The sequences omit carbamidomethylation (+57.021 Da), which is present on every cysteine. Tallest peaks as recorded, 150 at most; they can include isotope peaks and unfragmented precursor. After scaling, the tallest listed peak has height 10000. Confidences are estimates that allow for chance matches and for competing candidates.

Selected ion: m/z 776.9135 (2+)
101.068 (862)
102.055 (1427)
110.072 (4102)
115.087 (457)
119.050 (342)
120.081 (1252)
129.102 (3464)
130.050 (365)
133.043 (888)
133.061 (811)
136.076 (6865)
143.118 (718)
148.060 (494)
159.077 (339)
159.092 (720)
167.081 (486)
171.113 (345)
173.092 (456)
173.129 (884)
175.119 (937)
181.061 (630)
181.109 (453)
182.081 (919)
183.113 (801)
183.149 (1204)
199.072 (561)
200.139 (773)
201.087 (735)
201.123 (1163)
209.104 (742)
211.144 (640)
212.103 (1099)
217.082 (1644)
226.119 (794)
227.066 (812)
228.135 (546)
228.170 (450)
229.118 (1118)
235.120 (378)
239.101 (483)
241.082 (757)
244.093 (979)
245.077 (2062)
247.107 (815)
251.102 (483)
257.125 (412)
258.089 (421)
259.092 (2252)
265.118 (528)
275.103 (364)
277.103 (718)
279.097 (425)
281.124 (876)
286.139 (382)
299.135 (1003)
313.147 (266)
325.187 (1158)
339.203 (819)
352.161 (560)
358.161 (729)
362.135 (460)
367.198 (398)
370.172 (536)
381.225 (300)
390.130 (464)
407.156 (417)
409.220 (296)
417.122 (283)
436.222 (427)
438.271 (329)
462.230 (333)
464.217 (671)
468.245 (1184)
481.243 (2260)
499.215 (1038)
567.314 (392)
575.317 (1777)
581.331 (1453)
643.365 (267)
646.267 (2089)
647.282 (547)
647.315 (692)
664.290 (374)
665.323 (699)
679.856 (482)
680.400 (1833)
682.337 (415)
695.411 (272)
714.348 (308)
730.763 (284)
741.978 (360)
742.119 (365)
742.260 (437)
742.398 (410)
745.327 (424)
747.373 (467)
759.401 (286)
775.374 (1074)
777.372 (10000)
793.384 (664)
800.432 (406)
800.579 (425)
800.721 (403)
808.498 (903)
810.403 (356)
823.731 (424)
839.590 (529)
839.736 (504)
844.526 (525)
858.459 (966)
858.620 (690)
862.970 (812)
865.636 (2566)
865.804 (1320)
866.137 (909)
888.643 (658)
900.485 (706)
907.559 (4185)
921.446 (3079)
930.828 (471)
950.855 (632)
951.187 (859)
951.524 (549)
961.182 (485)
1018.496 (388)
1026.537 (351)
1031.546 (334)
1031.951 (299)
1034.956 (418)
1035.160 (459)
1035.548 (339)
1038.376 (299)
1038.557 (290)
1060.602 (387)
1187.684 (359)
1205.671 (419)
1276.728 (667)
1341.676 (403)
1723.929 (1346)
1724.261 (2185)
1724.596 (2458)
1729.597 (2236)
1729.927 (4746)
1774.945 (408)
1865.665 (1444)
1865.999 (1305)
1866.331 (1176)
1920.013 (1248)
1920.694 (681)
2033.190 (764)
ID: KVPQLEIVPNSAEE
Probability correct: 0.90
Modifications: none | Bonds covered: 6 of 13 | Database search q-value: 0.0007 | Protein's organism: Bos taurus | Observed mass: 1551.812 Da | Residues the ladder does not order: K1-V2, P3-E6, P9-A12
Interpreted peaks: 102.055 -> imm(E) | 130.050 -> y1-H2O | 148.060 -> y1 | 211.144 -> b2-NH3 | 228.170 -> b2 | 259.092 -> y2-H2O | 277.103 -> y2 | 646.267 -> y6 | 695.411 -> b6 | 808.498 -> b7 | 907.559 -> b8 | 1187.684 -> b11-H2O | 1276.728 -> b12

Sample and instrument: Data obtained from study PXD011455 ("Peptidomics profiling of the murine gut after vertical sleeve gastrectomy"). Organism: Mus musculus. Sample conditions: extract: 80% acetonitrile supernatant, HLB solid phase extraction, reduced and alkylated peptides. Peptides analyzed as is, no protease digest. The data come from Q Exactive.